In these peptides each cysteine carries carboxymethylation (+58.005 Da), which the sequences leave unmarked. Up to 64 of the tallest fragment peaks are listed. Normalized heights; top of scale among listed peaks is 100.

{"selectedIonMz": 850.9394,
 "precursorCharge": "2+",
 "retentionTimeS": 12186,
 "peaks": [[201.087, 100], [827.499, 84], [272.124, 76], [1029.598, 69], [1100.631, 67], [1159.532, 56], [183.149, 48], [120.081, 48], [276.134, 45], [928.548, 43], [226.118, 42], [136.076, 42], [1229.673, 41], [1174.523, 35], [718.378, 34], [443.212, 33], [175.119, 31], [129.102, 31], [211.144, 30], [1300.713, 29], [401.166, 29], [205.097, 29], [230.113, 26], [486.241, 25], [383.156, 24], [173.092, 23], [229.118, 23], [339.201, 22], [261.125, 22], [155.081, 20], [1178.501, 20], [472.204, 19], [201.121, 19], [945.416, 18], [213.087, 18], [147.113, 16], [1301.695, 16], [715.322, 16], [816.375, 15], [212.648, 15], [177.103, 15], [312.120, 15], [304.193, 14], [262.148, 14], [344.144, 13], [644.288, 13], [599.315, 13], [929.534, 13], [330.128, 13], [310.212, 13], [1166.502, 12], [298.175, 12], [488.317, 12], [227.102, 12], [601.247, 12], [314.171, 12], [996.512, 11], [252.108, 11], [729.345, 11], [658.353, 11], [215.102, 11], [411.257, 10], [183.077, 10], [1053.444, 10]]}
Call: AEAEAEATTPIELISR
Match probability: 99%
Precursor error: +0.8 ppm
Cleavages seen: 11 of 15
Residues whose order the peaks leave open: A1-E2, P10-E12
Peak labels: a2 173.092; y1 175.119; b2-18 183.077; internal-PI-28 183.149; b2 201.087; internal-PI 211.144; y2 262.148; b3 272.124; internal-EAE-18 312.120; internal-EAE 330.128; b4-18 383.156; b4 401.166; b5 472.204; y4 488.317; b6 601.247; y7 827.499; y8 928.548; y9 1029.598; y10 1100.631; y11 1229.673; y12 1300.713

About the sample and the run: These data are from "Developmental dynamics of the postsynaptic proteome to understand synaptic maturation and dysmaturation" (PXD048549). The study covers Callithrix jacchus and Mus musculus. Experimental condition: health: normal; time: adult; extract: postsynaptic density fraction. Protease: trypsin. Which instrument and fragmentation? Q Exactive HF-X and HCD.